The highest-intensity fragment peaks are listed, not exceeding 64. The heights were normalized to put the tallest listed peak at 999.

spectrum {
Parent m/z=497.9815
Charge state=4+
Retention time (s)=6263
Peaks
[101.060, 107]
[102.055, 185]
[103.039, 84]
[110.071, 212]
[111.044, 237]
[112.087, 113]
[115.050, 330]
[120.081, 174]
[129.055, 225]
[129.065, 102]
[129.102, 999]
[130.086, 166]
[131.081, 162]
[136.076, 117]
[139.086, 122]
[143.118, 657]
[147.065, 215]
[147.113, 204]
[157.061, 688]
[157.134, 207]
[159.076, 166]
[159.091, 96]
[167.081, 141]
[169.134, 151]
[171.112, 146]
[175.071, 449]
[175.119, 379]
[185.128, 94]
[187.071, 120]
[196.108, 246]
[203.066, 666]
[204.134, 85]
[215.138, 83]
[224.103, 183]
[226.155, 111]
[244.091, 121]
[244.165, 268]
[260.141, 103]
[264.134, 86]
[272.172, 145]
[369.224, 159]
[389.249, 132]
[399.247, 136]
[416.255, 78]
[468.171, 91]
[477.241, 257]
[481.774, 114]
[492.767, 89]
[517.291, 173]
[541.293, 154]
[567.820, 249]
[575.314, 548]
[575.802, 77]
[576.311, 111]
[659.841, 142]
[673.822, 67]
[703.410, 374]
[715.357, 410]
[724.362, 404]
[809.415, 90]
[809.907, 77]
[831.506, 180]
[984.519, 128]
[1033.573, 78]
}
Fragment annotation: 175.12 is y1 +R | 389.25 is y3 +TL | 575.31 is y5 +GE | 703.41 is y6 +K | 831.51 is y7 +K | 416.26 is y7^2 | 481.77 is y8^2 +M | 1033.57 is y9 +A | 517.29 is y9^2 | 567.82 is y10^2 +T | 203.07 is b2 +SD | 659.84 is y12-H3PO4^2 | 724.36 is y13-H3PO4^2 | 809.42 is y15-H3PO4^2 | 175.07 is a2 | 244.09 is internal DAG | 102.06 is E immonium | 112.09 is R-NH3 immonium
Assignment: SDAGLES[Phospho]DTAMKKGETLR (confidence 98%)
Mods: phosphorylation on S7
Theoretical neutral mass: 1987.8922 Da
Precursor mass error: +2.4 ppm
Order not shown by the fragments: S1-D2, A3-D8, G14-E15, T16-L17

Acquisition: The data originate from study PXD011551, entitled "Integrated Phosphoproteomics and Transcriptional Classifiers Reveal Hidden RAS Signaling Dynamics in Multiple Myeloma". The sample derives from Homo sapiens. Experimental condition: health: multiple myeloma; strain: AMO-1; extract: phosphopeptide enrichment (Fe3+-IMAC). Enzyme used for proteolysis: trypsin. Acquisition: HCD on Q Exactive Plus.